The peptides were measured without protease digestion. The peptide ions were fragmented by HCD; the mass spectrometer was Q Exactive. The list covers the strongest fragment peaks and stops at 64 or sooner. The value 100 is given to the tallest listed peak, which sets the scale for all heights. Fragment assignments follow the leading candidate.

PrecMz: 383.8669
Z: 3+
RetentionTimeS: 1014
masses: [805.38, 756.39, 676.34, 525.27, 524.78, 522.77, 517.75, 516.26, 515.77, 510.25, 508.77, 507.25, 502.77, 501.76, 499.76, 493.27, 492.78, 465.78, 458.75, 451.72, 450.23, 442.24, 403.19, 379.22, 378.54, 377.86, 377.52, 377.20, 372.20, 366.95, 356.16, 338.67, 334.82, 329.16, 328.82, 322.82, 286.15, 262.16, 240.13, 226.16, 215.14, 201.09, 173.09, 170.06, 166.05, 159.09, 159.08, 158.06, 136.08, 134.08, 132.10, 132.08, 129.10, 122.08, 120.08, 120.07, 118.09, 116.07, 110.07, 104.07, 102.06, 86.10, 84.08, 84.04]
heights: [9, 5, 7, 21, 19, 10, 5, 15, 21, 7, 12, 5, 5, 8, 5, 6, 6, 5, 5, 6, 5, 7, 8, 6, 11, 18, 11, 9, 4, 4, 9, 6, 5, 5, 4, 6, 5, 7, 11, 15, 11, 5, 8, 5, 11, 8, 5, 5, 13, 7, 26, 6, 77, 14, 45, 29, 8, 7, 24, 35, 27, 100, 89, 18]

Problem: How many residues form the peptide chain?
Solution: Peptide length = 9 residues.

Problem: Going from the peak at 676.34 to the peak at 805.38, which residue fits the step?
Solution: Between the peaks lies a gap of 129.04, matching glutamate (E), for which the residue mass is 129.04.

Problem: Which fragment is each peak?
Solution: y1+ +T 120.07, y8++ 501.76, b5+ 676.34, b5++ 338.67, b6+ +E 805.38, b6++ 403.19, b7++ +P 451.72, b8++ +K 515.77, y1-H2O+ 102.06, y2-NH3++ 116.07, b8-NH3++ 507.25, precursor-H2O+++ 377.86, immonium E-H2O 84.04, immonium K-NH3 84.08, immonium F 120.08

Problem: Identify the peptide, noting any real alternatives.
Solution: FERKDEPKT 95%

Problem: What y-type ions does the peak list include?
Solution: y1 and y8.

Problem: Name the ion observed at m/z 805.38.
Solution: m/z 805.38 is due to b6+, that is, the first 6 residues (FERKDE), charge 1+.

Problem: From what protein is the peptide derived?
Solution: GRB10-interacting GYF protein 2 (GIGYF2, Q6Y7W6), residues 394 to 402.